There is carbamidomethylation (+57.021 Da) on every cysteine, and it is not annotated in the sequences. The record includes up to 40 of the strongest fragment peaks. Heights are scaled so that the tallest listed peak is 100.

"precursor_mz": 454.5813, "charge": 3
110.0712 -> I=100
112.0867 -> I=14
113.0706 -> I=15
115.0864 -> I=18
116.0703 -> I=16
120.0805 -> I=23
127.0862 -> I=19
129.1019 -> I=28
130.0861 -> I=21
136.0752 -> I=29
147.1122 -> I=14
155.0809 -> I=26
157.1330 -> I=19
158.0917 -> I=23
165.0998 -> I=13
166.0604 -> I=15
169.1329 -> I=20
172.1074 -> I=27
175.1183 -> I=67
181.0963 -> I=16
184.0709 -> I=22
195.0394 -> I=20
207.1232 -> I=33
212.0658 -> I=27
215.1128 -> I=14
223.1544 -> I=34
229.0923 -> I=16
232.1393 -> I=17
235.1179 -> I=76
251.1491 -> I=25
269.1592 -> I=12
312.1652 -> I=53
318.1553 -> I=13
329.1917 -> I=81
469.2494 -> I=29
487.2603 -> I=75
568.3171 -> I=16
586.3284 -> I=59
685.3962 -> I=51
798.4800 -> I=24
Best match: NNTPHIVVGTPGR [99%]
Chemical formula: C58H96N20O18
Calculated mass: 1360.7211 Da
Precursor mass error: +0.7 ppm
Share of listed intensity explained: 73%
Bonds covered: 8 of 12
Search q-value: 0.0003
Neutral mass: 1360.722 Da
Residues the ladder does not order: T3-H5, G9-T10
Annotation: 110.0712 (H immonium), 112.0867 (R-NH3 immonium), 127.0862 (int PG-CO), 155.0809 (int PG), 158.0917 (y(1)-NH3), 165.0998 (y(3)^2), 175.1183 (y(1)), 207.1232 (int PH-CO), 212.0658 (b(2)-NH3), 215.1128 (y(2)-NH3), 223.1544 (int HI-CO), 229.0923 (b(2)), 232.1393 (y(2)), 235.1179 (int PH), 251.1491 (int HI), 312.1652 (y(3)-NH3), 329.1917 (y(3)), 469.2494 (y(5)-H2O), 487.2603 (y(5)), 568.3171 (y(6)-H2O), 586.3284 (y(6)), 685.3962 (y(7)), 798.4800 (y(8))

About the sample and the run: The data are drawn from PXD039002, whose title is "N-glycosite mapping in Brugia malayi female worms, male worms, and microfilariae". Sampled organism(s): Brugia malayi. The digest was prepared with trypsin. Spectra from Q Exactive, fragmentation method HCD.